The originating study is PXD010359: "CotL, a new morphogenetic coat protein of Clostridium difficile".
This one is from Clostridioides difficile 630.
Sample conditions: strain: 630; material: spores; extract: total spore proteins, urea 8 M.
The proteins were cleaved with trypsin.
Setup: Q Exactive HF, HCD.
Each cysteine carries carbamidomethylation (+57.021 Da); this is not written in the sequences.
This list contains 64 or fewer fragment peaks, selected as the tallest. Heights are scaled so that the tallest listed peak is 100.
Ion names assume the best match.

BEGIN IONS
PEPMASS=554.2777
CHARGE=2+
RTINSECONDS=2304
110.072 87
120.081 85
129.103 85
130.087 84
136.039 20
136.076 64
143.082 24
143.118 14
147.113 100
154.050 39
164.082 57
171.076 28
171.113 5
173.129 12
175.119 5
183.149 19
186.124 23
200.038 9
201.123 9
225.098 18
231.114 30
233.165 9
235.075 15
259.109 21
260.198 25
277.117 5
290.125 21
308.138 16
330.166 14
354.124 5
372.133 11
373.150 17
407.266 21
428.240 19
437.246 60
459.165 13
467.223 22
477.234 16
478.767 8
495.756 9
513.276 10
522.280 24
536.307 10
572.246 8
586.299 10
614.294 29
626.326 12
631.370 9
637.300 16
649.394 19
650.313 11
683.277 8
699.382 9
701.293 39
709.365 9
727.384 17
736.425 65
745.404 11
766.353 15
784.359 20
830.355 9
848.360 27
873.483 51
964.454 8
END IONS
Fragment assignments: y1 (147.113), y2 (260.198), y3 (407.266), y4 (536.307), y5 (649.394), y6 (736.425), y7 (873.483), y7++ (437.246), b2 (235.075), b3 (372.133), b4 (459.165), b5 (572.246), b6 (701.293), b7 (848.360), y1-H2O (129.103), y1-NH3 (130.087), y7-H2O++ (428.240), b2-CH4SO (171.076), b3-CH4SO (308.138), b3-H2O (354.124), b6-H2O (683.277), b7-CH4SO (784.359), b7-H2O (830.355), precursor-CH4SO++ (522.280), internal SL-CO (173.129), internal SL (201.123), internal HS (225.098), internal EF-H2O (259.109), internal EF (277.117), internal SLE (330.166), internal HSLE (467.223), internal SLEF (477.234), immonium H (110.072), immonium F (120.081)
Peptide candidates:
- SM[Oxidation]HSLEFIK	0.99
Mods: oxidation on M2 | Molecular formula: C49H78N12O15S | Theoretical neutral mass: 1106.5430 Da | Error: -2.0 ppm | Bonds covered: 7 of 8 | Protein match: Universal stress protein A (UspA) (CD630_08120, Q18A09) | Protein positions: 16-24 | Protein's organism: Clostridioides difficile | Stretches of unproven order: S1-M2